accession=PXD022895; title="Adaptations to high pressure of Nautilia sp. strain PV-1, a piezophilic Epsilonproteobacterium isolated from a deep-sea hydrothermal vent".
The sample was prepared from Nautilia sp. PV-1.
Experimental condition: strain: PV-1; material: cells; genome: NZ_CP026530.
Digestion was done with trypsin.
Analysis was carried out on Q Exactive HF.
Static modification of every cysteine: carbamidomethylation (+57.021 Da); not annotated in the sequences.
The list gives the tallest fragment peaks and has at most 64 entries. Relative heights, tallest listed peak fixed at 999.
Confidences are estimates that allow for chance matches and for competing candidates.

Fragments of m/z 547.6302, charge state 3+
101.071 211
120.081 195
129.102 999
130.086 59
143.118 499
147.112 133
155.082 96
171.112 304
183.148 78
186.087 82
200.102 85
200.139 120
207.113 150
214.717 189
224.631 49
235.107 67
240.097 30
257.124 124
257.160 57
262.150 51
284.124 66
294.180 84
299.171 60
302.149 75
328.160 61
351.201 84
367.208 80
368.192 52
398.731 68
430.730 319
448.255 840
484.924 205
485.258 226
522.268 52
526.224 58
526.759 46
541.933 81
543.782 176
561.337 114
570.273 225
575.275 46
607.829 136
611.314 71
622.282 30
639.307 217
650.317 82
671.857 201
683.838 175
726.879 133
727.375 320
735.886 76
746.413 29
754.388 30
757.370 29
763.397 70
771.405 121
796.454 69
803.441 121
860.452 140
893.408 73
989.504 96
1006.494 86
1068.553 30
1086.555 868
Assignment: VAQGAKPGEGGQLPGFK, probability 99%
Modifications: none
Chemical formula: C73H117N21O22
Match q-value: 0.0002
From protein: glutamate synthase (NADPH) (NAMH_1569, B9L6G9)
Observed mass: 1639.869 Da
Order not shown by the fragments: G4-A5, G8-E9, G11-Q12
Annotation: 101.07 immonium Q, 120.08 immonium F, 129.10 y1-H2O, 130.09 y1-NH3, 143.12 a2, 147.11 y1, 155.08 internal-PG, 171.11 b2, 186.09 internal-QG, 200.10 internal-AQ, 200.14 internal-AK, 224.63 y4++, 257.12 internal-AQG, 257.16 internal-GAK, 284.12 internal-PGE, 294.18 y2, 299.17 b3, 302.15 internal-PGF, 328.16 internal-AQGA, 351.20 y3, 448.26 y4, 526.22 internal-PGEGGQ, 543.78 y11++, 561.34 y5, 607.83 y12++, 671.86 y14++, 726.88 y15-H2O++, 727.38 y15-NH3++, 735.89 y15++, 746.41 y7, 771.41 y16++, 803.44 y8, 989.50 y10, 1068.55 y11-H2O, 1086.56 y11